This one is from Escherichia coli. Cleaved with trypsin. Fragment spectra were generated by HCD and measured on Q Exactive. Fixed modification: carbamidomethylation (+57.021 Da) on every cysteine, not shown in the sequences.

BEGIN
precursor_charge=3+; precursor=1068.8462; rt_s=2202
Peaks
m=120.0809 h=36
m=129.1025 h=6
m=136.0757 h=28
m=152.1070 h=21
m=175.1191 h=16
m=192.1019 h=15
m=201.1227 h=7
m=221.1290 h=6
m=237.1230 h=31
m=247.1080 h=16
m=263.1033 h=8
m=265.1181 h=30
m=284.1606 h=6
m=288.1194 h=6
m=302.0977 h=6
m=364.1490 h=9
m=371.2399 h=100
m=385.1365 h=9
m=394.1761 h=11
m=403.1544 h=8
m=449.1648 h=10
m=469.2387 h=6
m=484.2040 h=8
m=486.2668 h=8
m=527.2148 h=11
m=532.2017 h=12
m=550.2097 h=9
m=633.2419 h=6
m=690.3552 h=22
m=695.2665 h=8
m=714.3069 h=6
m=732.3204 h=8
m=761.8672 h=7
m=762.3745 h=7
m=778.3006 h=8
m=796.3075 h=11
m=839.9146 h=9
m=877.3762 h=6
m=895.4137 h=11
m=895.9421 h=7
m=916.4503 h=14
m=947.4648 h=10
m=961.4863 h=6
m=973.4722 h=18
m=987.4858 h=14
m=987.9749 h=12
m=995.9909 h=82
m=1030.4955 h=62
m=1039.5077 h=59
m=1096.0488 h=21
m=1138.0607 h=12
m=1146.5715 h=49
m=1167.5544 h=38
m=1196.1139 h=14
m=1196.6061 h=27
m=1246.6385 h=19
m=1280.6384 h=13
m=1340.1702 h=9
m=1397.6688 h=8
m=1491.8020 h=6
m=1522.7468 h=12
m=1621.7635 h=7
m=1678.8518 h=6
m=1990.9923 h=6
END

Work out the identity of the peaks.
175.12 y1 | 371.24 y2 | 486.27 y3 | 690.36 y5 | 916.45 y7 | 973.47 y8 | 1030.50 y9 | 1167.55 y10 | 1280.64 y11 | 1522.75 y13 | 761.87 y13^2 | 839.91 y15^2 | 947.46 y17^2 | 995.99 y18^2 | 1039.51 y19^2 | 1096.05 y20^2 | 1146.57 y21^2 | 1196.11 y22^2 | 1246.64 y23^2 | 265.12 b2 | 527.21 b4 | 469.24 y3-NH3 | 987.49 y18-NH3^2 | 1138.06 y21-NH3^2 | 247.11 b2-H2O | 394.18 b3-H2O | 695.27 b6-H2O | 796.31 b7-H2O | 237.12 a2 | 201.12 internal-TV | 263.10 internal-FD | 288.12 internal-GET | 302.10 internal-DGE | 364.15 internal-TFD | 449.16 internal-FDGE | 120.08 imm F | 136.08 imm Y | 762.37 y13^2 13C | 1196.61 y22^2 13C

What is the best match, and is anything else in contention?
YTFDGETVTLSPSQGVNQLHGGPEGFDK(+68.03)R
Confidence: very strong, 99%

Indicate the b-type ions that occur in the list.
b2 and b4.